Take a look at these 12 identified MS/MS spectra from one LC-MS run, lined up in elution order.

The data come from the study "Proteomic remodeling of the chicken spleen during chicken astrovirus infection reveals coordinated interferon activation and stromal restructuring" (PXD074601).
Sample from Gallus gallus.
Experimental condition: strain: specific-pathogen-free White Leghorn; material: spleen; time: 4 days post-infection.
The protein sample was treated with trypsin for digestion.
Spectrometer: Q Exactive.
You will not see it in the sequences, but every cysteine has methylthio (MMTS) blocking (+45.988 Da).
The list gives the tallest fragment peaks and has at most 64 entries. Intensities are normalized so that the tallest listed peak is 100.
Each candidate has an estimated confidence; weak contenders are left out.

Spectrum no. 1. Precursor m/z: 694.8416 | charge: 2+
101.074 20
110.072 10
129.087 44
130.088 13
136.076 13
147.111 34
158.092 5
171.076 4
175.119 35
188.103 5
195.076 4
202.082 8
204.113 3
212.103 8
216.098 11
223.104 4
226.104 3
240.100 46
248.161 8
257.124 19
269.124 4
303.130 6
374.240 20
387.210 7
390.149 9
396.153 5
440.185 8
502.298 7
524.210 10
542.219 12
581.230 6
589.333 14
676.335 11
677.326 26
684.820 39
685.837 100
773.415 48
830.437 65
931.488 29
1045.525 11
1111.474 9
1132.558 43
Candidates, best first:
1. QQSNTGPSSQGGIK (confidence 99%)
Mass error: -0.4 ppm; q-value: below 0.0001
Peak annotations:
101.074 20 ?
110.072 10 ?
129.087 44 ?
130.088 13 y1-17
136.076 13 ?
147.111 34 y1
158.092 5 ?
171.076 4 ?
175.119 35 ?
188.103 5 int QS-28
195.076 4 ?
202.082 8 int SN
204.113 3 ?
212.103 8 ?
216.098 11 int QS
223.104 4 ?
226.104 3 ?
240.100 46 b2-17
248.161 8 ?
257.124 19 b2
269.124 4 ?
303.130 6 int SNT
374.240 20 y4
387.210 7 y8^2
390.149 9 ?
396.153 5 ?
440.185 8 b4-18
502.298 7 y5
524.210 10 ?
542.219 12 b5-17
581.230 6 ?
589.333 14 y6
676.335 11 ?
677.326 26 ?
684.820 39 ?
685.837 100 prec-18^2
773.415 48 y8
830.437 65 y9
931.488 29 y10
1045.525 11 y11
1111.474 9 b12-18
1132.558 43 y12

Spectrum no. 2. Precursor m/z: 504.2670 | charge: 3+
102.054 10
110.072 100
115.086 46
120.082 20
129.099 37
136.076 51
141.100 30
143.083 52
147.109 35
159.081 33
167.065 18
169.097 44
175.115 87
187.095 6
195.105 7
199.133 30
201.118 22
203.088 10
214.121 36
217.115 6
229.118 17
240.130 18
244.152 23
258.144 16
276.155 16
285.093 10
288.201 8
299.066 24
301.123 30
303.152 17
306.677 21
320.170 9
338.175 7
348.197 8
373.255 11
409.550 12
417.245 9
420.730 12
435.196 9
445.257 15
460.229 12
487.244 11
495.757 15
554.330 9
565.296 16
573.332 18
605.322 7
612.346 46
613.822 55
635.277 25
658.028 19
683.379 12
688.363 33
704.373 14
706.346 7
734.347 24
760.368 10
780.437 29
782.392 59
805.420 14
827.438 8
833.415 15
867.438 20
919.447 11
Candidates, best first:
1. AAAAPPLHPTGHQSR (confidence 90%)
Mass error: -0.6 ppm; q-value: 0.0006
Peak annotations:
102.054 10 ?
110.072 100 imm H
115.086 46 a2
120.082 20 ?
129.099 37 ?
136.076 51 ?
141.100 30 ?
143.083 52 b2
147.109 35 ?
159.081 33 ?
167.065 18 ?
169.097 44 ?
175.115 87 ?
187.095 6 y3-17^2
195.105 7 ?
199.133 30 ?
201.118 22 ?
203.088 10 ?
214.121 36 b3
217.115 6 ?
229.118 17 ?
240.130 18 ?
244.152 23 ?
258.144 16 ?
276.155 16 ?
285.093 10 ?
288.201 8 ?
299.066 24 ?
301.123 30 ?
303.152 17 ?
306.677 21 ?
320.170 9 ?
338.175 7 ?
348.197 8 ?
373.255 11 ?
409.550 12 ?
417.245 9 ?
420.730 12 ?
435.196 9 ?
445.257 15 int PPLH
460.229 12 y8^2
487.244 11 ?
495.757 15 ?
554.330 9 ?
565.296 16 y10^2
573.332 18 ?
605.322 7 ?
612.346 46 ?
613.822 55 y11^2
635.277 25 ?
658.028 19 ?
683.379 12 ?
688.363 33 ?
704.373 14 ?
706.346 7 ?
734.347 24 ?
760.368 10 ?
780.437 29 ?
782.392 59 y7
805.420 14 ?
827.438 8 ?
833.415 15 ?
867.438 20 ?
919.447 11 y8

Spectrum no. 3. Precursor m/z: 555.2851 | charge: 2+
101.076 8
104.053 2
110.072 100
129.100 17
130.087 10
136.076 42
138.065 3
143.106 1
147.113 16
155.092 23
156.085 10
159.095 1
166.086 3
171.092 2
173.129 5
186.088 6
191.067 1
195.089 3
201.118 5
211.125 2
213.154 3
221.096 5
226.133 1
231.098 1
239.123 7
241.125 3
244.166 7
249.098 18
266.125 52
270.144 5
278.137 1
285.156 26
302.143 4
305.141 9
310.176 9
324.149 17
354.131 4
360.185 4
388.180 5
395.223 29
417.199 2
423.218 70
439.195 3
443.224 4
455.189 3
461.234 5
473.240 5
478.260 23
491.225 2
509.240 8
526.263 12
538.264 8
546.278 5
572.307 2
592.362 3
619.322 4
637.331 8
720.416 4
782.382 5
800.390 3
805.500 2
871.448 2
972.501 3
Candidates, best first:
1. HTEAVVYYK (confidence 99%)
Mass error: +0.3 ppm; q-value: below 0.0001
Peak annotations:
101.076 8 ?
104.053 2 ?
110.072 100 imm H
129.100 17 y1-18
130.087 10 y1-17
136.076 42 imm Y
138.065 3 ?
143.106 1 ?
147.113 16 y1
155.092 23 ?
156.085 10 ?
159.095 1 ?
166.086 3 ?
171.092 2 ?
173.129 5 ?
186.088 6 ?
191.067 1 ?
195.089 3 ?
201.118 5 ?
211.125 2 ?
213.154 3 ?
221.096 5 ?
226.133 1 ?
231.098 1 ?
239.123 7 ?
241.125 3 ?
244.166 7 ?
249.098 18 ?
266.125 52 ?
270.144 5 ?
278.137 1 ?
285.156 26 ?
302.143 4 ?
305.141 9 ?
310.176 9 y2
324.149 17 ?
354.131 4 ?
360.185 4 ?
388.180 5 ?
395.223 29 ?
417.199 2 ?
423.218 70 ?
439.195 3 b4
443.224 4 ?
455.189 3 ?
461.234 5 ?
473.240 5 y3
478.260 23 ?
491.225 2 ?
509.240 8 ?
526.263 12 ?
538.264 8 b5
546.278 5 prec-18^2
572.307 2 y4
592.362 3 ?
619.322 4 b6-18
637.331 8 b6
720.416 4 ?
782.382 5 b7-18
800.390 3 b7
805.500 2 ?
871.448 2 y7
972.501 3 y8

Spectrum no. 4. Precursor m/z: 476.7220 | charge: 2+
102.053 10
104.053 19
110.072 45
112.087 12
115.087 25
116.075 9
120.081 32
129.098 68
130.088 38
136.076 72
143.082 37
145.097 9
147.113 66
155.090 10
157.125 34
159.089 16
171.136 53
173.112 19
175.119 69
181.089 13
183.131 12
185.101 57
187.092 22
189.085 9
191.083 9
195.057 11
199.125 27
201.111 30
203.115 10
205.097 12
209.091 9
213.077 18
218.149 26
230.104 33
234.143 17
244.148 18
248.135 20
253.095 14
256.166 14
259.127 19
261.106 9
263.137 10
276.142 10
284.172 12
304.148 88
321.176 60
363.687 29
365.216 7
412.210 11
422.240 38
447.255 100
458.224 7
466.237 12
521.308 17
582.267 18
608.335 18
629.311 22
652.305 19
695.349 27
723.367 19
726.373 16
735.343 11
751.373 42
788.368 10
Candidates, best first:
1. DNDSVGFAK (confidence 99%)
Mass error: -0.3 ppm; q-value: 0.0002
Peak annotations:
102.053 10 ?
104.053 19 ?
110.072 45 ?
112.087 12 ?
115.087 25 ?
116.075 9 ?
120.081 32 imm F
129.098 68 ?
130.088 38 y1-17
136.076 72 ?
143.082 37 ?
145.097 9 ?
147.113 66 y1
155.090 10 ?
157.125 34 ?
159.089 16 ?
171.136 53 ?
173.112 19 ?
175.119 69 ?
181.089 13 ?
183.131 12 ?
185.101 57 ?
187.092 22 ?
189.085 9 ?
191.083 9 ?
195.057 11 ?
199.125 27 ?
201.111 30 ?
203.115 10 ?
205.097 12 ?
209.091 9 ?
213.077 18 ?
218.149 26 y2
230.104 33 ?
234.143 17 ?
244.148 18 ?
248.135 20 ?
253.095 14 ?
256.166 14 ?
259.127 19 ?
261.106 9 ?
263.137 10 ?
276.142 10 ?
284.172 12 ?
304.148 88 ?
321.176 60 ?
363.687 29 ?
365.216 7 y3
412.210 11 ?
422.240 38 y4
447.255 100 ?
458.224 7 ?
466.237 12 ?
521.308 17 y5
582.267 18 ?
608.335 18 y6
629.311 22 ?
652.305 19 ?
695.349 27 ?
723.367 19 y7
726.373 16 ?
735.343 11 ?
751.373 42 ?
788.368 10 ?

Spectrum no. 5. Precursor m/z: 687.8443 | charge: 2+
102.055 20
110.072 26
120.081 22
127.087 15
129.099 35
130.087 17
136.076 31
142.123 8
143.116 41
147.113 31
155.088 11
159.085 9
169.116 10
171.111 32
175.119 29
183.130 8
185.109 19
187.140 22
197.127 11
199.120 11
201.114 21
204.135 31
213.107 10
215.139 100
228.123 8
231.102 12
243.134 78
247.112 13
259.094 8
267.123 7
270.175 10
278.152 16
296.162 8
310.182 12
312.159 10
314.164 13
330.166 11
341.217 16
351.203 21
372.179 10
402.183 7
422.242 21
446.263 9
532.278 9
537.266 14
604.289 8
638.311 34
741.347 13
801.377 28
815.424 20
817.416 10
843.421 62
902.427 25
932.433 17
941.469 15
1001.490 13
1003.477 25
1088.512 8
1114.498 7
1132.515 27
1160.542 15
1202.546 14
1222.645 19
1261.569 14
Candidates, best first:
1. ITDIDSGYYTVK (confidence 99%)
Mass error: +1.9 ppm; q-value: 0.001
Peak annotations:
102.055 20 ?
110.072 26 ?
120.081 22 ?
127.087 15 ?
129.099 35 ?
130.087 17 y1-17
136.076 31 imm Y
142.123 8 ?
143.116 41 ?
147.113 31 y1
155.088 11 ?
159.085 9 ?
169.116 10 ?
171.111 32 ?
175.119 29 ?
183.130 8 ?
185.109 19 ?
187.140 22 ?
197.127 11 b2-18
199.120 11 ?
201.114 21 ?
204.135 31 ?
213.107 10 ?
215.139 100 b2
228.123 8 ?
231.102 12 ?
243.134 78 ?
247.112 13 ?
259.094 8 ?
267.123 7 ?
270.175 10 ?
278.152 16 ?
296.162 8 ?
310.182 12 ?
312.159 10 b3-18
314.164 13 ?
330.166 11 b3
341.217 16 ?
351.203 21 ?
372.179 10 ?
402.183 7 ?
422.242 21 ?
446.263 9 ?
532.278 9 ?
537.266 14 ?
604.289 8 ?
638.311 34 ?
741.347 13 ?
801.377 28 ?
815.424 20 ?
817.416 10 y7
843.421 62 ?
902.427 25 ?
932.433 17 y8
941.469 15 ?
1001.490 13 ?
1003.477 25 ?
1088.512 8 ?
1114.498 7 ?
1132.515 27 ?
1160.542 15 y10
1202.546 14 ?
1222.645 19 ?
1261.569 14 ?
Further peaks fit a co-eluting peptide: LEETTYTDAFGK [z=2] - 204.135 is y2, 243.134 is b2, 351.203 is y3, 372.179 is b3, 422.242 is y4, 537.266 is y5, 638.311 is y6, 801.377 is y7, 902.427 is y8, 1003.477 is y9, 1132.515 is y10

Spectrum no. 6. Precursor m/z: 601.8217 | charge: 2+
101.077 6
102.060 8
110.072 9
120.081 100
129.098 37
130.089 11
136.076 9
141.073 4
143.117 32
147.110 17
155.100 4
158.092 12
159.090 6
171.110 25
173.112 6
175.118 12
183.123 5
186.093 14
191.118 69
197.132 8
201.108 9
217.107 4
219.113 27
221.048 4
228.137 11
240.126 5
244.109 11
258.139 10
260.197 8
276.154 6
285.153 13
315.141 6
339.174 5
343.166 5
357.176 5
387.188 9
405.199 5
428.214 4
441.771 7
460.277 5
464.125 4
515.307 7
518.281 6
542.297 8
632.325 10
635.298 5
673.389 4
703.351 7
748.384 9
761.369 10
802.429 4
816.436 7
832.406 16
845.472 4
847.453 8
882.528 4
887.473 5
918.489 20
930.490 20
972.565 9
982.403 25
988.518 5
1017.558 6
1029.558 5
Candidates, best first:
1. NAVAVLEETTR (confidence 90%)
Mass error: -1.2 ppm; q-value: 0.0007
Peak annotations:
101.077 6 ?
102.060 8 ?
110.072 9 ?
120.081 100 ?
129.098 37 ?
130.089 11 ?
136.076 9 ?
141.073 4 ?
143.117 32 ?
147.110 17 ?
155.100 4 ?
158.092 12 a2
159.090 6 ?
171.110 25 ?
173.112 6 ?
175.118 12 y1
183.123 5 ?
186.093 14 ?
191.118 69 ?
197.132 8 ?
201.108 9 ?
217.107 4 ?
219.113 27 ?
221.048 4 ?
228.137 11 ?
240.126 5 ?
244.109 11 ?
258.139 10 ?
260.197 8 ?
276.154 6 ?
285.153 13 b3
315.141 6 ?
339.174 5 ?
343.166 5 ?
357.176 5 ?
387.188 9 ?
405.199 5 ?
428.214 4 ?
441.771 7 ?
460.277 5 ?
464.125 4 ?
515.307 7 ?
518.281 6 ?
542.297 8 ?
632.325 10 ?
635.298 5 y5
673.389 4 ?
703.351 7 ?
748.384 9 y6
761.369 10 ?
802.429 4 ?
816.436 7 ?
832.406 16 ?
845.472 4 ?
847.453 8 y7
882.528 4 ?
887.473 5 ?
918.489 20 y8
930.490 20 ?
972.565 9 ?
982.403 25 ?
988.518 5 ?
1017.558 6 y9
1029.558 5 ?

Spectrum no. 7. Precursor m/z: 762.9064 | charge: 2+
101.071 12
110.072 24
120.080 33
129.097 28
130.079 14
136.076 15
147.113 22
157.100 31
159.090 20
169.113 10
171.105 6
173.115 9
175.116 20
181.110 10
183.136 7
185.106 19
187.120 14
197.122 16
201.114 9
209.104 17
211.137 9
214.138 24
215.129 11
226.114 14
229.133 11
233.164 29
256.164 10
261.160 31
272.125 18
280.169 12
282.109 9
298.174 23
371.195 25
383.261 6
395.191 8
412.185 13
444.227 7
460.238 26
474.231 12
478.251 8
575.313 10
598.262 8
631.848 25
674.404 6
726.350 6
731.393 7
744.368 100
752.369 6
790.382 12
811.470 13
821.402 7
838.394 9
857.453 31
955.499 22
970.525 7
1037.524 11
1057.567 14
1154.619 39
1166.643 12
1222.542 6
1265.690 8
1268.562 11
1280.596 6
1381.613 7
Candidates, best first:
1. VGVDPSIIPADQWK (confidence 99%)
Mass error: -0.1 ppm; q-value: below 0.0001
Peak annotations:
101.071 12 imm Q
110.072 24 ?
120.080 33 ?
129.097 28 ?
130.079 14 ?
136.076 15 ?
147.113 22 y1
157.100 31 b2
159.090 20 imm W
169.113 10 ?
171.105 6 ?
173.115 9 ?
175.116 20 ?
181.110 10 ?
183.136 7 ?
185.106 19 ?
187.120 14 ?
197.122 16 ?
201.114 9 ?
209.104 17 ?
211.137 9 ?
214.138 24 ?
215.129 11 ?
226.114 14 ?
229.133 11 ?
233.164 29 ?
256.164 10 b3
261.160 31 ?
272.125 18 int GVD
280.169 12 ?
282.109 9 ?
298.174 23 int PSI
371.195 25 b4
383.261 6 ?
395.191 8 ?
412.185 13 int PADQ
444.227 7 y3-17
460.238 26 ?
474.231 12 ?
478.251 8 ?
575.313 10 ?
598.262 8 int PADQW
631.848 25 ?
674.404 6 ?
726.350 6 y6-18
731.393 7 ?
744.368 100 y6
752.369 6 ?
790.382 12 ?
811.470 13 ?
821.402 7 ?
838.394 9 ?
857.453 31 y7
955.499 22 ?
970.525 7 y8
1037.524 11 ?
1057.567 14 y9
1154.619 39 y10
1166.643 12 ?
1222.542 6 ?
1265.690 8 ?
1268.562 11 ?
1280.596 6 ?
1381.613 7 ?

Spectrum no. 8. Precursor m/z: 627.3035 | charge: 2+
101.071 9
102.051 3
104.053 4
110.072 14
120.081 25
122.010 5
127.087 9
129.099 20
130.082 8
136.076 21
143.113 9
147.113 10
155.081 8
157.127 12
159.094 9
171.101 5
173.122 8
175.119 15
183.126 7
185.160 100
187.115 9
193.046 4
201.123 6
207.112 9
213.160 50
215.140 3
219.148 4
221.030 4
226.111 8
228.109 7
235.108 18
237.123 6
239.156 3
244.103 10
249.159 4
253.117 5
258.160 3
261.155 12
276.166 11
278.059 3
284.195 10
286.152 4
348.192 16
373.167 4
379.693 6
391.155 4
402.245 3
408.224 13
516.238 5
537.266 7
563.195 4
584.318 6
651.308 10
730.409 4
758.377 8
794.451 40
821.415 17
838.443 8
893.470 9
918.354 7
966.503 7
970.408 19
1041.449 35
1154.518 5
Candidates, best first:
1. VLACGLNEFNK (confidence 99%)
Mass error: -1.6 ppm; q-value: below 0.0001
Peak annotations:
101.071 9 ?
102.051 3 ?
104.053 4 ?
110.072 14 ?
120.081 25 imm F
122.010 5 ?
127.087 9 ?
129.099 20 ?
130.082 8 ?
136.076 21 ?
143.113 9 ?
147.113 10 y1
155.081 8 ?
157.127 12 ?
159.094 9 ?
171.101 5 ?
173.122 8 ?
175.119 15 ?
183.126 7 ?
185.160 100 ?
187.115 9 ?
193.046 4 ?
201.123 6 ?
207.112 9 ?
213.160 50 b2
215.140 3 ?
219.148 4 ?
221.030 4 ?
226.111 8 ?
228.109 7 ?
235.108 18 ?
237.123 6 ?
239.156 3 ?
244.103 10 ?
249.159 4 ?
253.117 5 ?
258.160 3 ?
261.155 12 y2
276.166 11 ?
278.059 3 ?
284.195 10 b3
286.152 4 ?
348.192 16 ?
373.167 4 ?
379.693 6 ?
391.155 4 ?
402.245 3 ?
408.224 13 y3
516.238 5 ?
537.266 7 y4
563.195 4 ?
584.318 6 ?
651.308 10 y5
730.409 4 ?
758.377 8 ?
794.451 40 ?
821.415 17 y7
838.443 8 ?
893.470 9 ?
918.354 7 ?
966.503 7 ?
970.408 19 y8
1041.449 35 y9
1154.518 5 ?

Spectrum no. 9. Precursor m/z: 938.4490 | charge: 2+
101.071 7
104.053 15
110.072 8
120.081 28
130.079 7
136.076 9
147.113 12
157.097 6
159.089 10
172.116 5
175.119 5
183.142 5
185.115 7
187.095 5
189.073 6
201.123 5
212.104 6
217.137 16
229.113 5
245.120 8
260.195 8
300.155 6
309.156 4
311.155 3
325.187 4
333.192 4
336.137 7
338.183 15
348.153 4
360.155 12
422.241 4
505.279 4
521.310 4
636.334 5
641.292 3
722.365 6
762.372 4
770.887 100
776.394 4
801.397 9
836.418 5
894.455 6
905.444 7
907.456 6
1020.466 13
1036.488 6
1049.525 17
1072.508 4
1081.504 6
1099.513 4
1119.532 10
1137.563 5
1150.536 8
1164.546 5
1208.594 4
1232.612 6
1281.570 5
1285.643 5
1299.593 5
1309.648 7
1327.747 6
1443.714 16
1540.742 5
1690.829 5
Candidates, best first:
1. MGFPPNLVDEAAENMIK (confidence 99%)
Mass error: -3.8 ppm; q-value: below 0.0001
Peak annotations:
101.071 7 ?
104.053 15 imm M
110.072 8 ?
120.081 28 imm F
130.079 7 ?
136.076 9 ?
147.113 12 y1
157.097 6 ?
159.089 10 ?
172.116 5 ?
175.119 5 ?
183.142 5 ?
185.115 7 ?
187.095 5 ?
189.073 6 b2
201.123 5 ?
212.104 6 int PN
217.137 16 ?
229.113 5 ?
245.120 8 ?
260.195 8 y2
300.155 6 ?
309.156 4 int PPN
311.155 3 ?
325.187 4 int PNL
333.192 4 ?
336.137 7 b3
338.183 15 ?
348.153 4 ?
360.155 12 ?
422.241 4 int PPNL
505.279 4 y4
521.310 4 int PPNLV
636.334 5 int PPNLVD
641.292 3 ?
722.365 6 y13^2
762.372 4 y14-17^2
770.887 100 y14^2
776.394 4 y7
801.397 9 ?
836.418 5 ?
894.455 6 ?
905.444 7 y8
907.456 6 ?
1020.466 13 y9
1036.488 6 ?
1049.525 17 ?
1072.508 4 ?
1081.504 6 ?
1099.513 4 ?
1119.532 10 y10
1137.563 5 ?
1150.536 8 ?
1164.546 5 ?
1208.594 4 ?
1232.612 6 y11
1281.570 5 ?
1285.643 5 ?
1299.593 5 ?
1309.648 7 ?
1327.747 6 ?
1443.714 16 y13
1540.742 5 y14
1690.829 5 ?

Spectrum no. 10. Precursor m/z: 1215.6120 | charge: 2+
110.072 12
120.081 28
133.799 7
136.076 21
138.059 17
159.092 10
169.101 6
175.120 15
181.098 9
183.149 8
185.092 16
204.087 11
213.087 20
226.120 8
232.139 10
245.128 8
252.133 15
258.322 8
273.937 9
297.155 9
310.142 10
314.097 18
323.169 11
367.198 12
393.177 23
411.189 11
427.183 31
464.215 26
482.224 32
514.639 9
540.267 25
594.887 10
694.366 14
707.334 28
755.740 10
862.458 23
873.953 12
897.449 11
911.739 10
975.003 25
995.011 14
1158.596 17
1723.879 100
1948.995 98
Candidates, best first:
1. DPPTAPGAPIATTETLFELGFER (confidence 90%)
Mass error: -0.8 ppm; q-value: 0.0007
Peak annotations:
110.072 12 ?
120.081 28 imm F
133.799 7 ?
136.076 21 ?
138.059 17 ?
159.092 10 ?
169.101 6 ?
175.120 15 y1
181.098 9 ?
183.149 8 ?
185.092 16 a2
204.087 11 ?
213.087 20 b2
226.120 8 int APG
232.139 10 ?
245.128 8 ?
252.133 15 ?
258.322 8 ?
273.937 9 ?
297.155 9 int APGA
310.142 10 b3
314.097 18 ?
323.169 11 ?
367.198 12 int PPTA
393.177 23 b4-18
411.189 11 b4
427.183 31 ?
464.215 26 b5-18
482.224 32 b5
514.639 9 ?
540.267 25 ?
594.887 10 ?
694.366 14 ?
707.334 28 b8
755.740 10 ?
862.458 23 y15^2
873.953 12 ?
897.449 11 y7
911.739 10 ?
975.003 25 y18^2
995.011 14 ?
1158.596 17 ?
1723.879 100 y15
1948.995 98 y18

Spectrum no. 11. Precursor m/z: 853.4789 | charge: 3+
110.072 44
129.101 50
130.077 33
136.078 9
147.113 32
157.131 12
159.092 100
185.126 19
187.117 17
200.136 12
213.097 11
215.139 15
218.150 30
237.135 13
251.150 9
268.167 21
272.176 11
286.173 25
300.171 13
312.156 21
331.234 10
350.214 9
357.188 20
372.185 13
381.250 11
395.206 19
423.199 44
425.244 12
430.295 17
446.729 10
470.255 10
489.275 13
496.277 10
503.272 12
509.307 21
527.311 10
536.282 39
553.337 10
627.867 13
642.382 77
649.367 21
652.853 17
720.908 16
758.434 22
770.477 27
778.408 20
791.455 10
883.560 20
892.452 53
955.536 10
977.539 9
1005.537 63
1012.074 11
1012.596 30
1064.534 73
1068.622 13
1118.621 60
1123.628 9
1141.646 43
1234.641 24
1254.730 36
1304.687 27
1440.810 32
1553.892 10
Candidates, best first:
1. ADVHLLENILWLEELKPDVLAK (confidence 99%)
Mass error: -0.3 ppm; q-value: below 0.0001
Peak annotations:
110.072 44 imm H
129.101 50 y1-18
130.077 33 ?
136.078 9 ?
147.113 32 y1
157.131 12 ?
159.092 100 imm W
185.126 19 int LA
187.117 17 ?
200.136 12 ?
213.097 11 ?
215.139 15 ?
218.150 30 y2
237.135 13 int VH
251.150 9 int HL
268.167 21 ?
272.176 11 int LW-28
286.173 25 ?
300.171 13 int LW
312.156 21 int PDV
331.234 10 y3
350.214 9 ?
357.188 20 ?
372.185 13 ?
381.250 11 ?
395.206 19 a4
423.199 44 b4
425.244 12 ?
430.295 17 ?
446.729 10 b8^2
470.255 10 ?
489.275 13 ?
496.277 10 int PDVLA
503.272 12 b9^2
509.307 21 ?
527.311 10 ?
536.282 39 b5
553.337 10 ?
627.867 13 y11^2
642.382 77 y6
649.367 21 b6
652.853 17 b11^2
720.908 16 y12^2
758.434 22 y19^3
770.477 27 y7
778.408 20 b7
791.455 10 y20^3
883.560 20 y8
892.452 53 b8
955.536 10 y16^2
977.539 9 a9
1005.537 63 b9
1012.074 11 y17^2
1012.596 30 y9
1064.534 73 ?
1068.622 13 y18^2
1118.621 60 b10
1123.628 9 y10-18
1141.646 43 y10
1234.641 24 ?
1254.730 36 y11
1304.687 27 ?
1440.810 32 y12
1553.892 10 y13

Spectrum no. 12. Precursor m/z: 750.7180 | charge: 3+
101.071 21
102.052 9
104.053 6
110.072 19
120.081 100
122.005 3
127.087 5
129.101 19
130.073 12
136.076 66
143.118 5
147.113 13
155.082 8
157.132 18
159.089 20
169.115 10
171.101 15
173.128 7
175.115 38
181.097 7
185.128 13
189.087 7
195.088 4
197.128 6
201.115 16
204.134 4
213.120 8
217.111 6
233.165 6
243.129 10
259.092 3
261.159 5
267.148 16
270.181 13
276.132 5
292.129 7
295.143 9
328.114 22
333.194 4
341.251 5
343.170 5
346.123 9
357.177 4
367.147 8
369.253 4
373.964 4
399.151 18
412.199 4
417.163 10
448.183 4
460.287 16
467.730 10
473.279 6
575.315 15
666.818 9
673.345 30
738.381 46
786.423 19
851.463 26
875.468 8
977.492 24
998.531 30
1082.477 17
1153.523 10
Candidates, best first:
1. LGVVSTFEQYQFLYDTIAR (confidence 90%)
Mass error: -2.1 ppm; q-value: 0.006
Peak annotations:
101.071 21 imm Q
102.052 9 ?
104.053 6 ?
110.072 19 ?
120.081 100 imm F
122.005 3 ?
127.087 5 ?
129.101 19 ?
130.073 12 ?
136.076 66 imm Y
143.118 5 a2
147.113 13 ?
155.082 8 ?
157.132 18 ?
159.089 20 ?
169.115 10 ?
171.101 15 ?
173.128 7 ?
175.115 38 ?
181.097 7 ?
185.128 13 ?
189.087 7 ?
195.088 4 ?
197.128 6 ?
201.115 16 ?
204.134 4 ?
213.120 8 ?
217.111 6 ?
233.165 6 ?
243.129 10 ?
259.092 3 ?
261.159 5 ?
267.148 16 ?
270.181 13 b3
276.132 5 ?
292.129 7 ?
295.143 9 ?
328.114 22 ?
333.194 4 ?
341.251 5 ?
343.170 5 ?
346.123 9 ?
357.177 4 ?
367.147 8 ?
369.253 4 b4
373.964 4 ?
399.151 18 ?
412.199 4 ?
417.163 10 ?
448.183 4 ?
460.287 16 y4
467.730 10 ?
473.279 6 ?
575.315 15 y5
666.818 9 ?
673.345 30 ?
738.381 46 y6
786.423 19 ?
851.463 26 y7
875.468 8 ?
977.492 24 ?
998.531 30 y8
1082.477 17 ?
1153.523 10 ?